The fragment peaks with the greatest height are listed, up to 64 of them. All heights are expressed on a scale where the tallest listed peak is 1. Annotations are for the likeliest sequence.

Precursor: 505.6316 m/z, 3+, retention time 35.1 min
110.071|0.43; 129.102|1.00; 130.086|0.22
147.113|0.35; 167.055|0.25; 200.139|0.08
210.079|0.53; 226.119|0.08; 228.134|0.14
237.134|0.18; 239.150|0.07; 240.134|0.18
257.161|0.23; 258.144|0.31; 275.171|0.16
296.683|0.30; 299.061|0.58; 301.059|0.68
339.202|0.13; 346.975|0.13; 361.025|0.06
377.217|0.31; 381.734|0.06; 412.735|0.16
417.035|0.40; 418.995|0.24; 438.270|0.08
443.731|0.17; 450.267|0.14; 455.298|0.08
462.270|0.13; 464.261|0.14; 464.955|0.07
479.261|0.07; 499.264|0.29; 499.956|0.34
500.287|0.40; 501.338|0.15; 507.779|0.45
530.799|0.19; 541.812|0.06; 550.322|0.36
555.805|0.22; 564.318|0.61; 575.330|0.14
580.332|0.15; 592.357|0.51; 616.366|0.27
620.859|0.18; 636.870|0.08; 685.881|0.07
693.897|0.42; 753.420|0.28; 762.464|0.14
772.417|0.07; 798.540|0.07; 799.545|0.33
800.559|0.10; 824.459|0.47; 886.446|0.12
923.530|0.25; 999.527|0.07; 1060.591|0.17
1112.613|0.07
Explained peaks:
- y1, 147.11
- y2, 275.17
- y4, 501.34
- y5, 616.37
- y6, 753.42
- y6++, 377.22
- y7, 824.46
- y7++, 412.74
- y8, 923.53
- y8++, 462.27
- y9, 1060.59
- y9++, 530.80
- y10++, 580.33
- y11++, 636.87
- y12++, 693.90
- b4, 455.30
- b5, 592.36
- b5++, 296.68
- b7, 762.46
- b7++, 381.73
- b8++, 450.27
- b9++, 507.78
- b10++, 564.32
- b11++, 620.86
- y1-H2O, 129.10
- y1-NH3, 130.09
- y2-H2O, 257.16
- y2-NH3, 258.14
- b2-NH3, 226.12
- b3-NH3, 339.20
- b4-NH3, 438.27
- b5-NH3, 575.33
- b9-NH3++, 499.26
- b10-NH3++, 555.81
- precursor-NH3+++, 499.96
- int NL-CO, 200.14
- int NL, 228.13
- int VH, 237.13
- int NLVH, 464.26
- int HDLI, 479.26
- immonium H, 110.07
- precursor-NH3+++ iso1, 500.29
Best match: KNLVHVAHDLIQK (firm)
Modified residues: none | Calculated mass: 1513.8729 Da | Error: +0.0 ppm | Share of listed intensity explained: 69% | Protein: Protein FAM118B (FAM118B, Q9BPY3) | Protein's organism: Homo sapiens

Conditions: Biological source: Homo sapiens. The peptide ions were fragmented by HCD.